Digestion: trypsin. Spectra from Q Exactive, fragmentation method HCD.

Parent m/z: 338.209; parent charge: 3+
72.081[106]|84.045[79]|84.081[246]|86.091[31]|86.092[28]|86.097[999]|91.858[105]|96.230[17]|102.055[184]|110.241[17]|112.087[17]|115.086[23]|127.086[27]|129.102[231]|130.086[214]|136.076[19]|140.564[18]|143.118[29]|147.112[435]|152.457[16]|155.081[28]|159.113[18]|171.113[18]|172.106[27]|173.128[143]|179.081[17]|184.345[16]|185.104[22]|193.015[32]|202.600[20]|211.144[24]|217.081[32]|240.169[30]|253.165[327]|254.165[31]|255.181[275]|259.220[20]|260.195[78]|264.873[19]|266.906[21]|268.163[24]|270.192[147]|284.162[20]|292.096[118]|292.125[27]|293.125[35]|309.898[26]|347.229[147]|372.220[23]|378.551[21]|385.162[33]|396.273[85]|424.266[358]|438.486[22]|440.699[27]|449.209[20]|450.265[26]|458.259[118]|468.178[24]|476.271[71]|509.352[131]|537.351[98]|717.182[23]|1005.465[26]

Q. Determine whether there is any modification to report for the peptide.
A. No reportable modification.

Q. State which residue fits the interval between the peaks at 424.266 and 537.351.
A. A residue mass of 113.084, that of leucine or isoleucine (L/I), matches the observed gap of 113.085.

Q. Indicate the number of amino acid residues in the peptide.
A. 9 residues in total.

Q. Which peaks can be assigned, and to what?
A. immonium L/I 86.097, y1+ 147.112, b4+ 424.266, b2-NH3+ 253.165, immonium K-NH3 84.081, y1-H2O+ 129.102, y1-NH3+ 130.086, immonium E 102.055, b2+ 270.192, y3+ 347.229, a5+ 509.352, y4-H2O+ 458.259, b5+ 537.351, a4+ 396.273, immonium E-H2O 84.045, y2+ 260.195, y4+ 476.271, internal ES 217.081, internal GL-CO 143.118, internal PG 155.081, b2-NH3++ 127.086, y8++ 450.265, internal PGL 268.163, y7++ 372.220, internal GL 171.113, immonium R-NH3 112.087

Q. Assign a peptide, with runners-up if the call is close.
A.
- LRPGLESIK | 99%

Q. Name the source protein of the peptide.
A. Phosphate system positive regulatory protein PHO81 (PHO81, P17442), residues 718 to 726.

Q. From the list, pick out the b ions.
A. b2, b4 and b5.

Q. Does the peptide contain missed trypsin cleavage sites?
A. None present.